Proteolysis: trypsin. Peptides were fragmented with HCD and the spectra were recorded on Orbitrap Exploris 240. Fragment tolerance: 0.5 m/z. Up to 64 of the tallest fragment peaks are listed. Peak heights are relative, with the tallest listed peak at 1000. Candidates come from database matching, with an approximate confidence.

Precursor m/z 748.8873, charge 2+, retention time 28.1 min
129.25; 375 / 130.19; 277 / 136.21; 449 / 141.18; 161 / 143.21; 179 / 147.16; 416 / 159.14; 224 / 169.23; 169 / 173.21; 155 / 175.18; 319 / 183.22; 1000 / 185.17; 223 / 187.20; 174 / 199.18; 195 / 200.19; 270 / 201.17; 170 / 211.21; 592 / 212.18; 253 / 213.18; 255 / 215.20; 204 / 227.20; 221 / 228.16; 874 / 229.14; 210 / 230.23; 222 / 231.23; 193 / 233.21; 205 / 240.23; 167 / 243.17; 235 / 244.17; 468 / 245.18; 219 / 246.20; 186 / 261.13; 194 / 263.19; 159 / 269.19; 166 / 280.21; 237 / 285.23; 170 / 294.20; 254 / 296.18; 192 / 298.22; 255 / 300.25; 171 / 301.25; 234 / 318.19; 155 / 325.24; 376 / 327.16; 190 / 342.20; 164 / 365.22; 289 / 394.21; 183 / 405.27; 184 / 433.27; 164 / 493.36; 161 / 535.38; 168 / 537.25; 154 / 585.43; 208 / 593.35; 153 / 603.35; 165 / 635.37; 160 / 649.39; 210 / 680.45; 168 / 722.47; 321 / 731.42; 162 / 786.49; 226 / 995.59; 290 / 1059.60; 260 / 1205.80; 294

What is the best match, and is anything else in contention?
INPLSWHNGIAM(+15.99)K
Probability: 0.99

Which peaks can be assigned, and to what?
129.25 [y1-H2O]; 147.16 [y1]; 159.14 [immonium W]; 200.19 [a2]; 211.21 [b2-NH3]; 228.16 [b2]; 294.20 [y2]; 325.24 [b3]; 365.22 [y3]; 535.38 [y5]; 635.37 [y11^2]; 649.39 [y6]; 786.49 [y7]; 1059.60 [y9]